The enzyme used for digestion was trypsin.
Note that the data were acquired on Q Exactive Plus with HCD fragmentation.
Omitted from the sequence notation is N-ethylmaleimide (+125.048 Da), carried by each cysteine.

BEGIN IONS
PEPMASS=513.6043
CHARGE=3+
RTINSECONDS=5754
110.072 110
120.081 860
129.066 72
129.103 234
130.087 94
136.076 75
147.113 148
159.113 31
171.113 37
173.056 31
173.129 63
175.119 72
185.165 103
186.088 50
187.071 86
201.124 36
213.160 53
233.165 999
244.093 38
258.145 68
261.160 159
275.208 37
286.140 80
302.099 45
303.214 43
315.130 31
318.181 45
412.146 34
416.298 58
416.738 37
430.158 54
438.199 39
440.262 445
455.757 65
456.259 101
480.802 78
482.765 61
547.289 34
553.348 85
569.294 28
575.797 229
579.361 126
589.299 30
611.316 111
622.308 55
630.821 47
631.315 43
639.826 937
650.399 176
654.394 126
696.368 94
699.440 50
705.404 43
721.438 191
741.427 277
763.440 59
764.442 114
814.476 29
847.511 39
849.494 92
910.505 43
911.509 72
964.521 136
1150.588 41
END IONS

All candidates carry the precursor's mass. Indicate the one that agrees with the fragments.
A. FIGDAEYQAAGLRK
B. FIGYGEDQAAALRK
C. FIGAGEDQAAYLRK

C (FIGAGEDQAAYLRK).

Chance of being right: 99%
Assignments: 120.08 -> imm F, 129.07 -> internal-GA, 129.10 -> y1-H2O, 130.09 -> y1-NH3, 136.08 -> imm Y, 147.11 -> y1, 171.11 -> internal-IG, 186.09 -> internal-GAG, 187.07 -> internal-GE, 233.17 -> a2, 244.09 -> internal-DQ, 261.16 -> b2, 302.10 -> internal-GED, 303.21 -> y2, 315.13 -> internal-DQA, 318.18 -> b3, 416.30 -> y3, 416.74 -> y7-NH3(2+), 430.16 -> internal-GEDQ, 482.77 -> y8(2+), 547.29 -> y9(2+), 575.80 -> y10(2+), 579.36 -> y4, 611.32 -> y11(2+), 630.82 -> y12-H2O(2+), 631.32 -> y12-NH3(2+), 639.83 -> y12(2+), 650.40 -> y5, 696.37 -> y13(2+), 721.44 -> y6, 849.49 -> y7, 964.52 -> y8, 1150.59 -> y10